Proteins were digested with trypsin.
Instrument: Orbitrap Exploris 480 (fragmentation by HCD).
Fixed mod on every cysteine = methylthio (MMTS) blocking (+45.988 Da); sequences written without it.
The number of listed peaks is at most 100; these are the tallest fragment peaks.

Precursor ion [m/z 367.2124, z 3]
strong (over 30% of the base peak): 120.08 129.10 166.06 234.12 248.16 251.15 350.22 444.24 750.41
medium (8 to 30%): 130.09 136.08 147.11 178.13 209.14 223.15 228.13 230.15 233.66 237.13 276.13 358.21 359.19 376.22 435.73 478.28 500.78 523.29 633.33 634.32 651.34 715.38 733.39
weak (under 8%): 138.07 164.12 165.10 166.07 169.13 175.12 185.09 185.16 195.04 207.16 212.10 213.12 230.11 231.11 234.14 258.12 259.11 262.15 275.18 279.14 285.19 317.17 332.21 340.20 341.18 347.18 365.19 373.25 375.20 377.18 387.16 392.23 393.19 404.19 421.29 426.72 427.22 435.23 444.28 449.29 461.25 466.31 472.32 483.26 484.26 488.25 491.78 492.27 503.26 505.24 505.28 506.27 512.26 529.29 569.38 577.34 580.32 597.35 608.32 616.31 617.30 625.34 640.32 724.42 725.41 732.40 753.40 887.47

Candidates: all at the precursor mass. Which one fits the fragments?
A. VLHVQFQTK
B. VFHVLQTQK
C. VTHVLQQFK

Which one? A, VLHVQFQTK.

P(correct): 0.99
Ions assigned: 120.08 F immonium; 129.10 y_1-H2O; 130.09 y_1-NH3; 147.11 y_1; 185.16 a_2; 209.14 int HV-CO; 212.10 int QT-H2O; 223.15 int LH-CO; 228.13 int VQ; 230.11 int QT; 230.15 y_2-H2O; 237.13 int HV; 248.16 y_2; 251.15 int LH; 262.15 y_4++; 276.13 int QF; 317.17 y_5-H2O++; 332.21 b_3-H2O; 350.22 b_3; 358.21 y_3-H2O; 359.19 y_3-NH3; 365.19 int HVQ; 375.20 int VQF; 376.22 y_3; 377.18 int FQT; 404.19 int QFQ; 421.29 a_4; 435.23 y_7-H2O++; 435.73 y_7-NH3++; 444.24 y_7++; 449.29 b_4; 478.28 int LHVQ; 491.78 y_8-H2O++; 492.27 y_8-NH3++; 500.78 y_8++; 503.26 int VQFQ; 505.24 int QFQT; 505.28 y_4-H2O; 512.26 int HVQF; 523.29 y_4; 577.34 b_5; 633.33 y_5-H2O; 634.32 y_5-NH3; 651.34 y_5; 724.42 b_6; 732.40 y_6-H2O; 733.39 y_6-NH3; 750.41 y_6; 887.47 y_7